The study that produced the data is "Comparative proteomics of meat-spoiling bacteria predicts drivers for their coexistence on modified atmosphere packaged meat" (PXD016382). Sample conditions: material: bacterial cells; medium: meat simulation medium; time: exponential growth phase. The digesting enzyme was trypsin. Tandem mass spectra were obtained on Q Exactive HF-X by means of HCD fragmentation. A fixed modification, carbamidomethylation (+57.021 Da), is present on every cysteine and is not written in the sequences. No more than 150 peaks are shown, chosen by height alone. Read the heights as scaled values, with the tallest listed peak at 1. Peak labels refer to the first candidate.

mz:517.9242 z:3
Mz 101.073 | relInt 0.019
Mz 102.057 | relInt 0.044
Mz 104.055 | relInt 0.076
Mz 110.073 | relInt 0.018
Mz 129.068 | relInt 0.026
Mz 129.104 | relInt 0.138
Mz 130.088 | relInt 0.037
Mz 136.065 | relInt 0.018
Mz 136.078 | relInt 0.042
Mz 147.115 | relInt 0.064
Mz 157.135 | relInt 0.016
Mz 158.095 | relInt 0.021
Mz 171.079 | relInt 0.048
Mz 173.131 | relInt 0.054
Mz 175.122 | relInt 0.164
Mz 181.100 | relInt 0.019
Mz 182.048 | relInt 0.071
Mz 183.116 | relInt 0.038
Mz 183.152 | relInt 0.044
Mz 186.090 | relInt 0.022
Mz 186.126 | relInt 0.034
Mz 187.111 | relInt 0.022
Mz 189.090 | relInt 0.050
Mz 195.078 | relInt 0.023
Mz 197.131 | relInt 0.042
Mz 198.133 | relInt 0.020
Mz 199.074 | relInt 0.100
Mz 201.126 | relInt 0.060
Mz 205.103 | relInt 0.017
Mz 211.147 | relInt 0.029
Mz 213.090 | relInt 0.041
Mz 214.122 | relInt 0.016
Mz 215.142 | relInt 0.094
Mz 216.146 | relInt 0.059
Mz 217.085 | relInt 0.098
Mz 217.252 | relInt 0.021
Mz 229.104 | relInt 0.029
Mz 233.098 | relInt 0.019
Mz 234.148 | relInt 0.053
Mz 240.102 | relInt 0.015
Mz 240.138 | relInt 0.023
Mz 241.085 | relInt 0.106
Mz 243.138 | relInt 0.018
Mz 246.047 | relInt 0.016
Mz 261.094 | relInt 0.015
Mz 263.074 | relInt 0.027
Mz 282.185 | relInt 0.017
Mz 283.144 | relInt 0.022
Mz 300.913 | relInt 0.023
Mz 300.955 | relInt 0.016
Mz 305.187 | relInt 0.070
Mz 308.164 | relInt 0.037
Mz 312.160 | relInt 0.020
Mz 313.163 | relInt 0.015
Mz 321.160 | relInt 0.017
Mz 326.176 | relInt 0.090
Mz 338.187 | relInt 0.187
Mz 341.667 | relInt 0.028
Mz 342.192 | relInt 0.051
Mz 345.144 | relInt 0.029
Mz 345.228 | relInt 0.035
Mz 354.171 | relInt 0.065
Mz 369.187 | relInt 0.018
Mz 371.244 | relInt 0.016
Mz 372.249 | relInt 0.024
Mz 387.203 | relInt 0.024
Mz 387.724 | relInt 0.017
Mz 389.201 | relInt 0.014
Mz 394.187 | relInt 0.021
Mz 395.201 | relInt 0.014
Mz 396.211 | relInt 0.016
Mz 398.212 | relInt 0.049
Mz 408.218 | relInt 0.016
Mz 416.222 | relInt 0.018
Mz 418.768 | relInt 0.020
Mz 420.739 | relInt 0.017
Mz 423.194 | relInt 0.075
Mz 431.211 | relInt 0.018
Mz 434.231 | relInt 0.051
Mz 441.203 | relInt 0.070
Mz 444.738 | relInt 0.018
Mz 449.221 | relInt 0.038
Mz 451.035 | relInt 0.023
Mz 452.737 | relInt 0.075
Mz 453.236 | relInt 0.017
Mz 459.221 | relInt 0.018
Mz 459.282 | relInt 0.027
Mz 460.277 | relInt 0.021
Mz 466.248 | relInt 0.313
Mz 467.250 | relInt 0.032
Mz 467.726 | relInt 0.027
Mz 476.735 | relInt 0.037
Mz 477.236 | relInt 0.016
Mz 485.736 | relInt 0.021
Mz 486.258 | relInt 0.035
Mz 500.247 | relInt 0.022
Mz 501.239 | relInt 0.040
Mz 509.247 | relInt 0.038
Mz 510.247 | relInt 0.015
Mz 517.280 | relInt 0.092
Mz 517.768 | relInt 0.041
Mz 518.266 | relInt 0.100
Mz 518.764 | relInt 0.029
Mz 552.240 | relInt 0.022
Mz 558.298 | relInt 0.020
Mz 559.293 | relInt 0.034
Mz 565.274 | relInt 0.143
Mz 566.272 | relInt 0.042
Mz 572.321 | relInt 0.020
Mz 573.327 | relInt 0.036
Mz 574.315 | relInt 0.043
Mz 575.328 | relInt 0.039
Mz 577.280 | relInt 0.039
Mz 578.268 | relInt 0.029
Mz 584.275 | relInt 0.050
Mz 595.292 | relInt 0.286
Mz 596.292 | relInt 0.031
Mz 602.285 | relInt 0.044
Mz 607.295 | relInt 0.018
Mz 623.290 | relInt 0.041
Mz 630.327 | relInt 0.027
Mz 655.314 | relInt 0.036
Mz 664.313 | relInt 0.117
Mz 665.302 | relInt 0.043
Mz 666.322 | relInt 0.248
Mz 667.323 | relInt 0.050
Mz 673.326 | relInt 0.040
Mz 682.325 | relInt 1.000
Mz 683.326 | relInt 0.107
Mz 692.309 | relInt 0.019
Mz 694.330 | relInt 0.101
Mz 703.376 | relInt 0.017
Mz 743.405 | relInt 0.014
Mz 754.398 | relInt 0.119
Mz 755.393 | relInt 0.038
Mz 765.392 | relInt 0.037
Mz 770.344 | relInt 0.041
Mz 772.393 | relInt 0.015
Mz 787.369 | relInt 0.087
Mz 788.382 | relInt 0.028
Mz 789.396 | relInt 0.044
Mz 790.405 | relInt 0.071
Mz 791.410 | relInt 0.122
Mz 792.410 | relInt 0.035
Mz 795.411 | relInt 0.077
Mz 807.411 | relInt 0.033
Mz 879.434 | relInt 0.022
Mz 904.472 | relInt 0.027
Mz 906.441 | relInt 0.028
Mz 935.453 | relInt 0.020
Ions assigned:
- imm(E), 102.057
- imm(M), 104.055
- y1-H2O, 129.104
- y1-NH3, 130.088
- y1, 147.115
- y2, 234.148
- b3-H2O, 283.144
- y3, 305.187
- b8^2, 394.187
- y4-H2O, 416.222
- y4, 434.231
- b10-NH3^2, 485.736
- b5, 501.239
- y5, 565.274
- y5 isotope, 566.272
- b6-H2O, 584.275
- b6, 602.285
- b7-H2O, 655.314
- y6, 666.322
- y6 isotope, 667.323
- b7, 673.326
- y7, 765.392
- b8-NH3, 770.344
- b8, 787.369
- y8, 879.434
Proposed peptides:
#1 DGKEATANVTMEASK (near certain)
Precursor mass error: +16.8 ppm; Explained intensity: 19%; Bonds covered: 10 of 14; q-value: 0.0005; Neutral mass: 1550.751 Da; Residues whose order the peaks leave open: D1-A5